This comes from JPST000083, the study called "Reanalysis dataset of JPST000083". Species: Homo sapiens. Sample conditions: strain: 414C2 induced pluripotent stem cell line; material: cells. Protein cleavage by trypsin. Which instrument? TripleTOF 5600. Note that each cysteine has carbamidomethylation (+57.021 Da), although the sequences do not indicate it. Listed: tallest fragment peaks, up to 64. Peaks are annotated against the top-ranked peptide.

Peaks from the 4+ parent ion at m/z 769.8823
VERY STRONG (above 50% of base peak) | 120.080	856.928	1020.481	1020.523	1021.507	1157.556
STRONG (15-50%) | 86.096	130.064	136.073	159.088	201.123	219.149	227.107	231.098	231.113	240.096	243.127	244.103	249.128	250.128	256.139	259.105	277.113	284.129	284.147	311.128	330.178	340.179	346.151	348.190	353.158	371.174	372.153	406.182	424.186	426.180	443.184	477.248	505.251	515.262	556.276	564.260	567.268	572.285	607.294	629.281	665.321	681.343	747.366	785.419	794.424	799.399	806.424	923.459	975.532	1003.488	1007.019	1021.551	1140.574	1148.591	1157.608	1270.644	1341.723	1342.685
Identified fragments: {"86.096": "imm L/I", "120.080": "imm F", "136.073": "imm Y", "201.123": "int. VT", "249.128": "a2", "259.105": "b2-H2O", "284.147": "y5++", "348.190": "int. FVT", "353.158": "int. PWS-H2O", "371.174": "int. PWS", "372.153": "int. DQQ", "406.182": "b3-H2O", "424.186": "b3", "477.248": "int. IHPE", "505.251": "b4-H2O", "681.343": "y6", "794.424": "y7", "799.399": "y14++", "856.928": "y15++", "923.459": "y8", "1003.488": "y9-NH3", "1020.481": "b18-NH3++", "1020.523": "y9", "1157.556": "y10", "1270.644": "y11"}
Candidates, best first:
  EFFVTSAPWSVIDQQAIHPELNGATYR (prob. 90%)
Calculated monoisotopic mass: 3075.5090 Da | Precursor error: -2.9 ppm | Intensity explained: 49% | Cleavages seen: 10 of 26 | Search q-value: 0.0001 | Protein match: C-terminal-binding protein 2 (CTBP2, P56545) | Location: 360-386 | Organism: Homo sapiens | Neutral mass: 3075.500 Da | Order taken from the database: E1-F3, V4-I12, Q14-A16, G23-R27